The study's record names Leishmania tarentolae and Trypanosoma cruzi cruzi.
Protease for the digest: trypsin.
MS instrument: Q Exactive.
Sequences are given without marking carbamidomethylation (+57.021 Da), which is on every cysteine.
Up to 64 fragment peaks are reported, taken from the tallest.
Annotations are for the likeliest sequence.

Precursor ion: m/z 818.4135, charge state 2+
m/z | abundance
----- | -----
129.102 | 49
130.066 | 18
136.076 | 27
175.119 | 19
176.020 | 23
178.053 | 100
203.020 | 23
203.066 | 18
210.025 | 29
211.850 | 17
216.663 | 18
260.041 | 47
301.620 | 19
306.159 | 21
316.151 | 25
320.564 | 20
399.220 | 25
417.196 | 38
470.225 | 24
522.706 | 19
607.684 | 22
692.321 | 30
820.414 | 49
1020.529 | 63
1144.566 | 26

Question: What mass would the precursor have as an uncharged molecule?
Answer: Taking the proton mass 1.00728 off the m/z and then multiplying by 2 gives 1634.812 Da.

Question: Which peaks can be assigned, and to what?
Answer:
* 175.119 = y1 +R
* 306.159 = y2 +M
* 692.321 = y5 +EAW
* 820.414 = y6 +K
* 1020.529 = y8 +SL
* 203.066 = b2 +SD
* 316.151 = b3 +L
* 417.196 = b4 +T
* 470.225 = b5-H2O

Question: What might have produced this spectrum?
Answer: {"SDLTAQSLKEAWMR": "very strong"}